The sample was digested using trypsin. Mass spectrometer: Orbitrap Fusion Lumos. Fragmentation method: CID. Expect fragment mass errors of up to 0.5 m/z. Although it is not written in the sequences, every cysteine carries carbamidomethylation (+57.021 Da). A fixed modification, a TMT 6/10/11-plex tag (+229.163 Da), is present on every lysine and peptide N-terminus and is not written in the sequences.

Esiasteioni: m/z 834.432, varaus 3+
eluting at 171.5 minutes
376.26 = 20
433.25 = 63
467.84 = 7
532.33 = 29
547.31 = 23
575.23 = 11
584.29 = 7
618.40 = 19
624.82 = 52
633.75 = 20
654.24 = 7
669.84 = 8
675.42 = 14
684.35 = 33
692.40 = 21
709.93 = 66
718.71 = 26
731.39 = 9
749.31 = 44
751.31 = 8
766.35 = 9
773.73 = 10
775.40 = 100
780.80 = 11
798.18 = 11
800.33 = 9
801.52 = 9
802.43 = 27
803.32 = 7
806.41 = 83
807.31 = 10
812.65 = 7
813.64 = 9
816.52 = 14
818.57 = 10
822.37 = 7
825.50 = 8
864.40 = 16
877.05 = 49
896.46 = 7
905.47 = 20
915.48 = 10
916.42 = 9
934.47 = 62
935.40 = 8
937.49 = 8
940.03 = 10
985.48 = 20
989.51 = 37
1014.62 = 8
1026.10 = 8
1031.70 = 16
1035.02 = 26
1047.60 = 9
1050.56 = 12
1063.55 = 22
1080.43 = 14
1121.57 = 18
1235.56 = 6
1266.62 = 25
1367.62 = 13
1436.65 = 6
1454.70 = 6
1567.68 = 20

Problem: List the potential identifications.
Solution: FDQMLSESVTSIQGGCVGK
Reliability: 0.99

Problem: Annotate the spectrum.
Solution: b(12)-18^2 at 775.40; y(6) at 806.41; y(2) at 433.25; y(7) at 934.47; b(9)-18^2 at 624.82; b(14)^2 at 877.05; y(5) at 749.31; b(10)^2 at 684.35; y(3) at 532.33; b(17)^2 at 1035.02; b(9) at 1266.62; y(4) at 692.40; b(15)^2 at 905.47; b(9)^2 at 633.75; b(12) at 1567.68; b(16)^2 at 985.48; y(1) at 376.26; y(10)^2 at 618.40; b(5) at 864.40; b(10)-18^2 or y(4)-17 at 675.42; b(7) at 1080.43; b(10) at 1367.62; y(6) 13C at 807.31; y(8) at 1047.60; y(5)-18 at 731.39; y(7) 13C at 935.40; b(4) at 751.31; b(17)-18^2 at 1026.10; b(8)^2 at 584.29; y(7)^2 at 467.84; b(15)-18^2 at 896.46; b(11) at 1454.70; b(11)-18 at 1436.65; y(10) at 1235.56